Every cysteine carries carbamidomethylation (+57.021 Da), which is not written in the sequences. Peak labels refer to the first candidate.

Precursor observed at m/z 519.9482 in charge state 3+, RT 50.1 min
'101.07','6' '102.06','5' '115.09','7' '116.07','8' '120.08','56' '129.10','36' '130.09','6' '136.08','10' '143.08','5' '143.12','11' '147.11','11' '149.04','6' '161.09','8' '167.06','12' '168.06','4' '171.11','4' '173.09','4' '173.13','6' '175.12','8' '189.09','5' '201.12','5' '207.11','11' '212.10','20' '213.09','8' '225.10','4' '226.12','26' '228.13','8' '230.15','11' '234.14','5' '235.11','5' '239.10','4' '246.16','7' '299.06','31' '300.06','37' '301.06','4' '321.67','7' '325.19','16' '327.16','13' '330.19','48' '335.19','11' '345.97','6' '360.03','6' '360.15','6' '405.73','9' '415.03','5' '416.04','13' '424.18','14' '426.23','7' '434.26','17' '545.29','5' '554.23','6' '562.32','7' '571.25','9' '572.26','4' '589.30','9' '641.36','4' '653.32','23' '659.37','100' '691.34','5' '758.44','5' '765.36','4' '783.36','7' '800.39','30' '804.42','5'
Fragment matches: y1 +K = 147.11, y2 +S = 234.14, y3 +T = 335.19, y4 +V = 434.26, y5 +Q = 562.32, y6 +P = 659.37, y6²⁺ = 330.19, y7 +V = 758.44, b2 +TK = 230.15, b6 = 653.32, b6²⁺ = 327.16, b7 +F = 800.39, y1-H2O = 129.10, y1-NH3 = 130.09, y5-NH3 = 545.29, y6-H2O = 641.36, y6-NH3²⁺ = 321.67, b7-NH3 = 783.36, int TS-CO = 161.09, int VT-CO = 173.13, int TS = 189.09, int VT = 201.12, int PN = 212.10, int PD = 213.09, int PQ = 226.12, int QV = 228.13, int VPQ = 325.19, int PDF = 360.15, int PQVT = 426.23, int PNPDF = 571.25, immonium Q = 101.07, immonium F = 120.08
Peptide candidates: {"TKPNPDFVPQVTSK": "99%"}
Molecular formula: C70H112N18O22
Monoisotopic mass: 1556.8199 Da
Mass error: +1.9 ppm
Matched intensity: 66%
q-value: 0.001
Neutral mass: 1556.823 Da

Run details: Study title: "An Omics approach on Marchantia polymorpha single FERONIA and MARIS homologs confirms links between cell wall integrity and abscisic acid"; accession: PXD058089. In terms of species, the sample is from Marchantia polymorpha. Experimental condition: run type: fraction series; material: thallus with rhizoids; pooled conditions: Tak-1, Tak-2, Mpfer-1, Mpmri-1; extract: strong cation exchange fractionation; fraction: SCX fraction 7. The peptides come from proteins digested with trypsin. These are HCD spectra acquired on Q Exactive Plus.